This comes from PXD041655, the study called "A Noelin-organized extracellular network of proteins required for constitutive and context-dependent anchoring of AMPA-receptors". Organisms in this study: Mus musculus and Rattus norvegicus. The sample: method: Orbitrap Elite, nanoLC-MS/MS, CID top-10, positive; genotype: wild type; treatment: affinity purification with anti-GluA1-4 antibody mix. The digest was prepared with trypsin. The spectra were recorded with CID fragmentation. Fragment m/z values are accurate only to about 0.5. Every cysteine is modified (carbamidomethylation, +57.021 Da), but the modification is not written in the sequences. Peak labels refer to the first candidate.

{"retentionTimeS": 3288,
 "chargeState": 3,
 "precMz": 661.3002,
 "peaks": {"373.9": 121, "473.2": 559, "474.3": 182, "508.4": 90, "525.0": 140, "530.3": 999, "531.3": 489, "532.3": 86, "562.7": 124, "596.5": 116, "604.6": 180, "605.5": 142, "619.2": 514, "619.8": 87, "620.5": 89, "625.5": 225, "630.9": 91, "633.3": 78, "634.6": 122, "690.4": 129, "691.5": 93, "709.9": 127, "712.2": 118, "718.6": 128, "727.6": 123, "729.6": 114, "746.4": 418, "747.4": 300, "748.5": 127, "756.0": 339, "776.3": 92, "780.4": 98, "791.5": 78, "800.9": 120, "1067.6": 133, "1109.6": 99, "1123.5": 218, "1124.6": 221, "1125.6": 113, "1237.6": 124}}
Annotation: [(473.2, "y4+"), (530.3, "y5+"), (746.4, "y7+"), (373.9, "y7++"), (508.4, "b4+"), (1123.5, "b10+"), (562.7, "b10++"), (619.2, "b11++"), (525.0, "b9-H2O++"), (474.3, "y4+ isotope")]
Peptide: FSLCSDNLEGISEGPSNR 90%
Calculated monoisotopic mass: 1980.8847 Da
Explained intensity: 43%
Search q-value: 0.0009
Precursor neutral mass: 1980.879 Da
Order not fixed by the main ion series: F1-C4, S5-G10, S12-E13, P15-R18